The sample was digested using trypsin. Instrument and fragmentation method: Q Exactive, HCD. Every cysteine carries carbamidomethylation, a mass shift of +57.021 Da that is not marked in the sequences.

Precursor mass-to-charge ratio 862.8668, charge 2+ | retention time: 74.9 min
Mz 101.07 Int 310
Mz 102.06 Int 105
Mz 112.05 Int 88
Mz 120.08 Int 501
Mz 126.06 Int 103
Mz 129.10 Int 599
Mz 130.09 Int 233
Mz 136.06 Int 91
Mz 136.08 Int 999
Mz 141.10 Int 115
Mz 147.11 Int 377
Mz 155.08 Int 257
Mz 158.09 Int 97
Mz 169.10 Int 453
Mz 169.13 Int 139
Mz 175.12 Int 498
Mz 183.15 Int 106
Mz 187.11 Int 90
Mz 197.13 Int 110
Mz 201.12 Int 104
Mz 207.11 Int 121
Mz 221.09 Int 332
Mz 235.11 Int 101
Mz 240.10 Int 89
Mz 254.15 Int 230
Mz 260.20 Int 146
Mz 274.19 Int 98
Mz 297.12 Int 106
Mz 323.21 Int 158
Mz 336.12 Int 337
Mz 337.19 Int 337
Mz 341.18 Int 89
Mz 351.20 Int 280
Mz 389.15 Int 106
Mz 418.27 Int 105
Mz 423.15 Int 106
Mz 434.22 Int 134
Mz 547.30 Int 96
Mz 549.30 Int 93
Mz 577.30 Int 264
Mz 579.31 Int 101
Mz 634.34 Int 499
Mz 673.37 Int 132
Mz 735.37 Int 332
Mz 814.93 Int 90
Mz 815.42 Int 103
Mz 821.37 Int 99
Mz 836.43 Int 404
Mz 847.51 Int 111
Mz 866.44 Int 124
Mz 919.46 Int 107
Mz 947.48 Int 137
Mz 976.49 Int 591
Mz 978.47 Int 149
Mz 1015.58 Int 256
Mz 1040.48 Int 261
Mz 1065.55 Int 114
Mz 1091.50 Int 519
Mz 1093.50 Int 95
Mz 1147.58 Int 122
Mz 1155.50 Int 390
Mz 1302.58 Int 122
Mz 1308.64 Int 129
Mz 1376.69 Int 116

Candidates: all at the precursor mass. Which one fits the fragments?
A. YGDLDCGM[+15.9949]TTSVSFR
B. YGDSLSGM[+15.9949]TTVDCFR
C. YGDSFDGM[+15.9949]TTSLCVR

C fits best.

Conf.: 0.99
Ions assigned: [(175.12, "y1"), (274.19, "y2"), (434.22, "y3"), (547.30, "y4"), (634.34, "y5"), (735.37, "y6"), (836.43, "y7"), (1040.48, "y9"), (1155.50, "y10"), (1302.58, "y11"), (221.09, "b2"), (336.12, "b3"), (423.15, "b4"), (158.09, "y1-NH3"), (919.46, "y8-CH4SO"), (976.49, "y9-CH4SO"), (120.08, "F immonium"), (136.08, "Y immonium")]